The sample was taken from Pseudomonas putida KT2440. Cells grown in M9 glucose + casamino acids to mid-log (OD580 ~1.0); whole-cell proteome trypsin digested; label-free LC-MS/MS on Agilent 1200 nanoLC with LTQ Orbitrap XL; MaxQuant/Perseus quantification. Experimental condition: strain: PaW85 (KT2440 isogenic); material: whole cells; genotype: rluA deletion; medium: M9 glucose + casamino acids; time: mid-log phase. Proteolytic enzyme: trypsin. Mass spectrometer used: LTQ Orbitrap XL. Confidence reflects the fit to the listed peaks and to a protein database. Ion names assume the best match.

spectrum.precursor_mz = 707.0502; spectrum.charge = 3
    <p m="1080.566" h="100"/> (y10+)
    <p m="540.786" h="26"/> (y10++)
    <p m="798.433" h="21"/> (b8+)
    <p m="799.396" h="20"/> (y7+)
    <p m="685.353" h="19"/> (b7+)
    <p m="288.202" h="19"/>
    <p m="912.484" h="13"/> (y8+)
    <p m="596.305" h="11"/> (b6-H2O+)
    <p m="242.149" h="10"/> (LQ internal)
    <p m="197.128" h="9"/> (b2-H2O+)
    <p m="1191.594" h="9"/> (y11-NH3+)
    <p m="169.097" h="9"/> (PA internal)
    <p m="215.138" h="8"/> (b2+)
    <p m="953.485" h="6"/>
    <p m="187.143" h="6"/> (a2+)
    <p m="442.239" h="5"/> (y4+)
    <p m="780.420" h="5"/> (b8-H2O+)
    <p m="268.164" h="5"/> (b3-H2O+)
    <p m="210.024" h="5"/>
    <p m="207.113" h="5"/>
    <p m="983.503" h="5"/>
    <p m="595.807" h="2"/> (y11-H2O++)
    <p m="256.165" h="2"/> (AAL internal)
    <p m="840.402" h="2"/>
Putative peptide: LTAEQAALLQPALDEISAHK
Confidence in the match: probable
Other possibilities: nothing close
PTMs: none
Molecular formula: C93H155N25O31
Precursor error: -1.6 ppm
Share of listed intensity explained: 87%
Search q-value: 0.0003
Protein's organism: Pseudomonas putida
Observed mass: 2118.129 Da